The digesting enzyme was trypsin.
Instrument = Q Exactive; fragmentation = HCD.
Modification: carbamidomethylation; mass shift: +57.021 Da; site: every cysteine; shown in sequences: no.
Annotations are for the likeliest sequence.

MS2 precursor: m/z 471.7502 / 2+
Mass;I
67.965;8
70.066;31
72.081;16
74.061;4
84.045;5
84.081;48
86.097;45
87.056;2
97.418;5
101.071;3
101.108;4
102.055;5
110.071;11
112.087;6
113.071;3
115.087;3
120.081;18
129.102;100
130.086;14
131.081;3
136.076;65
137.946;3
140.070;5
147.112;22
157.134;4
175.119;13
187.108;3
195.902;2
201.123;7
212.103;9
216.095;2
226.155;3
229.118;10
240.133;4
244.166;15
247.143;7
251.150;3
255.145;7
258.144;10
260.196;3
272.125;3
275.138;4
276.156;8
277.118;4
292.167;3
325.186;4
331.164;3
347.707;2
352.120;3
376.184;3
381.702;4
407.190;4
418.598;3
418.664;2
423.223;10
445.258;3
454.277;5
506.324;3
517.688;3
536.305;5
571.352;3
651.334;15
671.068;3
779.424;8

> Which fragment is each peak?
147.112: y1 +K
276.156: y2 +E
423.223: y3 +F
536.305: y4 +L
651.334: y5 +D
779.424: y6 +K
292.167: b2 +YK
407.190: b3 +D
129.102: y1-H2O
130.086: y1-NH3
258.144: y2-H2O
381.702: y6-NH3++
275.138: b2-NH3
376.184: internal-DLF
84.045: immonium E-H2O
84.081: immonium K-NH3
86.097: immonium L/I
101.108: immonium K
102.055: immonium E
120.081: immonium F
136.076: immonium Y

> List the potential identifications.
- YKDLFEK [0.99]

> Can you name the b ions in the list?
b2 and b3.

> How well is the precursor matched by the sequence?
m/z (calc) = 471.7502; error = 0.0 ppm.

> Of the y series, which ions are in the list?
y1, y2, y3, y4, y5 and y6.

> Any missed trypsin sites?
1, after K2.